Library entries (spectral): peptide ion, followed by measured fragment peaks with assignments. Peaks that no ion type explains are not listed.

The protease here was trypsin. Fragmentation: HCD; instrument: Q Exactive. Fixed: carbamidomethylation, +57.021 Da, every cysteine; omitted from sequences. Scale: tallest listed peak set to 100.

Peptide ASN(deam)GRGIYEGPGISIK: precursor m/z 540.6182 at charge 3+
(129.1027,46) "y(1)-H2O"
(130.0867,17) "y(1)-NH3"
(131.0816,20) "a(2)"
(136.0760,100) "Y immonium"
(147.1131,26) "y(1)"
(159.0765,13) "b(2)"
(260.1966,7) "y(2)"
(307.6975,8) "y(6)++"
(347.2299,19) "y(3)"
(355.1970,3) "int. PGIS"
(517.3353,9) "y(5)"
(614.3879,12) "y(6)"
(657.3342,3) "b(7)"
(671.4112,23) "y(7)"
(673.8843,12) "y(13)++"
(731.3889,20) "y(14)++"
(765.9020,3) "y(15)-H2O++"
(774.9088,18) "y(15)++"
(800.4542,3) "y(8)"
(820.3997,3) "b(8)"
(949.4435,3) "b(9)"
(1006.4616,3) "b(10)"
P(correct): 95%